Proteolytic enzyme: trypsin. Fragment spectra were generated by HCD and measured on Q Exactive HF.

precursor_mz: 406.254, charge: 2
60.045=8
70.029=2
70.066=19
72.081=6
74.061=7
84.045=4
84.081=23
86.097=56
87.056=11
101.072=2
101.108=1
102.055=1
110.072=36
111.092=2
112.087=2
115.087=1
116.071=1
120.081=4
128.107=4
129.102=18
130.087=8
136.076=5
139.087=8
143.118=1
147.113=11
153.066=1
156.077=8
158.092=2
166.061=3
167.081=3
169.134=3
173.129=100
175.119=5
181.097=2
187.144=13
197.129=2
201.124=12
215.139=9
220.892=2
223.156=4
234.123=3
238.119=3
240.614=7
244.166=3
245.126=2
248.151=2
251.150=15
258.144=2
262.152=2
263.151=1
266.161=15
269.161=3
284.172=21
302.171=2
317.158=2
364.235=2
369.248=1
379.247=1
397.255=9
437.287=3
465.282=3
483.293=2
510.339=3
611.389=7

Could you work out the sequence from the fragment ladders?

A precursor at m/z 406.254 with charge 2+ means a neutral mass of 810.493 Da.

y ions: C-terminus first, starting mass water plus a proton (19.018):
y1 147.113: +128.095 = K
y2 284.172: +137.059 = H
y3 397.255: +113.083 = L/I
y4 510.339: +113.084 = L/I
y5 611.389: +101.050 = T
Last y ion to whole peptide (MH+): 200.11 = tentatively L/I + S, or T + V, order unknown

b ladder from the N-terminus, baseline proton = 1.007:
b2 201.124: +200.117 = tentatively L/I + S, or T + V, order unknown
b3 302.171: +101.047 = T

Putting the steps together: [gap 200.117]TLLHK. This is not a full sequence. Leu and Ile weigh the same, so both are written L.

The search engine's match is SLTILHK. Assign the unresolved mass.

200.117 = SL (calculated 200.116)
Calculated mass 810.496 Da; observed 810.493 Da.

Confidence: confident
Interpreted peaks:
a1	60.05
T immonium	74.06
K-NH3 immonium	84.08
L/I immonium	86.10
K immonium	101.11
H immonium	110.07
y1-H2O	129.10
y1-NH3	130.09
y1	147.11
a2	173.13
int. LT-CO	187.14
int. LT-H2O	197.13
b2	201.12
int. LT	215.14
int. LH-CO	223.16
int. LH	251.15
y2-H2O	266.16
y2	284.17
b3	302.17
int. ILH	364.24
y3-H2O	379.25
y3	397.26
int. TILH	465.28
y4	510.34
y5	611.39